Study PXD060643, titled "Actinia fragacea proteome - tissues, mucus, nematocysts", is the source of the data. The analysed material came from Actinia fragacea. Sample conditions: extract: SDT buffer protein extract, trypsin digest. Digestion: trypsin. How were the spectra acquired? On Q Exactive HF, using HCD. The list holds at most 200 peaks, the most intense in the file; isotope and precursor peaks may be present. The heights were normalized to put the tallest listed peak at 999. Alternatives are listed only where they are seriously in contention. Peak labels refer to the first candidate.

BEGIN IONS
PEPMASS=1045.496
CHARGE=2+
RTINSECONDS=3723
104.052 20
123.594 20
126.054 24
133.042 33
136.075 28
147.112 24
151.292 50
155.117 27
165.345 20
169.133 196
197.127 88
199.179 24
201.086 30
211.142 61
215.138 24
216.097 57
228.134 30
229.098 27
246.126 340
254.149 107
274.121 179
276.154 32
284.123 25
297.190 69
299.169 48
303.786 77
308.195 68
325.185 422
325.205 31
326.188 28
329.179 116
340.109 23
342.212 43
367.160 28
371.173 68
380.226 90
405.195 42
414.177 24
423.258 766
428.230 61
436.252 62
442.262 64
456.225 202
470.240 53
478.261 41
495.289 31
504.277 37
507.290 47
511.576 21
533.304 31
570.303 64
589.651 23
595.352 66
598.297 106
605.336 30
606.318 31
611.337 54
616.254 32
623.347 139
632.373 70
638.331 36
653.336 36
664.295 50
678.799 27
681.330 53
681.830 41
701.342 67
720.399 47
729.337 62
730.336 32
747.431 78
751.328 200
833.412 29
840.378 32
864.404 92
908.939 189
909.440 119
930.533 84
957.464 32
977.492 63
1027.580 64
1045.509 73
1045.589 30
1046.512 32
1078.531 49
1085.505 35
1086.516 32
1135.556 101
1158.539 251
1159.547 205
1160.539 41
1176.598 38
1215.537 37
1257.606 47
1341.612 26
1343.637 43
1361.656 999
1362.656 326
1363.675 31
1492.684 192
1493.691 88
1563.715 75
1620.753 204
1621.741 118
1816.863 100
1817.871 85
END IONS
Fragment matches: imm. M = 104.05, a1 = 133.04, y1 = 147.11, PV-CO internal = 169.13, PV internal = 197.13, LP internal = 211.14, TI internal = 215.14, VGA internal = 228.13, MP internal = 229.10, a2 = 246.13, PVG internal = 254.15, b2 = 274.12, y2 = 276.15, PEG internal = 284.12, PVGA internal = 325.19, PVGA internal M+1 = 326.19, b3 = 371.17, y3 = 405.20, PVGAM internal = 456.23, b4 = 470.24, a6 = 570.30, b6 = 598.30, PEGTII internal = 611.34, y5 = 664.30, y12++ = 681.33, y12++ M+1 = 681.83, a7 = 701.34, b7 = 729.34, b7 M+1 = 730.34, y6 = 751.33, y7 = 864.40, y17++ = 908.94, y17++ M+1 = 909.44, y8 = 977.49, y9 = 1078.53, y10 = 1135.56, y12-H2O = 1343.64, y12 = 1361.66, y12 M+1 = 1362.66, y13 = 1492.68, y13 M+1 = 1493.69, y14 = 1563.72, y15 = 1620.75, y17 = 1816.86, y17 M+1 = 1817.87
Rank 1: C[+57.0215]LPVGAMPEGTIISC[+57.0215]VEEK (prob. 99%)
Modifications: carbamidomethylation on C1 and carbamidomethylation on C15 | Monoisotopic mass: 2088.9894 Da | Explained intensity: 58% | Backbone bonds with an ion: 15 of 18 | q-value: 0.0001 | Precursor neutral mass: 2088.977 Da | Termini: one end was not made by the enzyme | Order not fixed by the main ion series: C1-L2, P8-E9, C15-V16